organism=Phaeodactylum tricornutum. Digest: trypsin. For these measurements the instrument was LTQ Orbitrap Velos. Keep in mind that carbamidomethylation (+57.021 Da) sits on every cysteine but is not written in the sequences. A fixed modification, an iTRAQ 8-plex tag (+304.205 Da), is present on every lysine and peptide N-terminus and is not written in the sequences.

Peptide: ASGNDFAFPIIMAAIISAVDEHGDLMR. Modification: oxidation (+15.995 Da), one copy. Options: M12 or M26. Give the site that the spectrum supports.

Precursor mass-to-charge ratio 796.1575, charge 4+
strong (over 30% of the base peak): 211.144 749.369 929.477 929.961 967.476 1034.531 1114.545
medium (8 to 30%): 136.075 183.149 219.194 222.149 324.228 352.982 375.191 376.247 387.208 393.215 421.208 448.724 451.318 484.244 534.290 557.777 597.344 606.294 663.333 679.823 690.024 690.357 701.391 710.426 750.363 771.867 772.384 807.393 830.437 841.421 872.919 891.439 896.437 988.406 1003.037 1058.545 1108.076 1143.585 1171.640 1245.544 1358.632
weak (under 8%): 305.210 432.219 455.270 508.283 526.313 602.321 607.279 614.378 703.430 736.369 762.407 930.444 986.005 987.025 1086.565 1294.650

The evidence from y12^2+ at 679.823, y11 at 1245.544 and y12 at 1358.632 fits M26 and not M12. The modification is located at M26, i.e. ASGNDFAFPIIMAAIISAVDEHGDLM(ox)R.

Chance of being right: 99%
Identified fragments: int PI-28 at 183.149, int PI at 211.144, intact tag at 305.210, int PII at 324.228, b1 at 376.247, int IMAA at 387.208, int PIIM at 455.270, int PIIMAA at 597.344, y5 at 607.279, y12^2+ at 679.823, y19^3+ at 690.024, y19^3+ isotope at 690.357, y13^2+ at 736.369, b5 at 749.369, y15^2+ at 807.393, y16^2+ at 872.919, b6 at 896.437, y17^2+ at 929.477, b7 at 967.476, y18^2+ at 986.005, y8 at 988.406, y19^2+ at 1034.531, y20^2+ at 1108.076, b8 at 1114.545, y21^2+ at 1143.585, y11 at 1245.544, y12 at 1358.632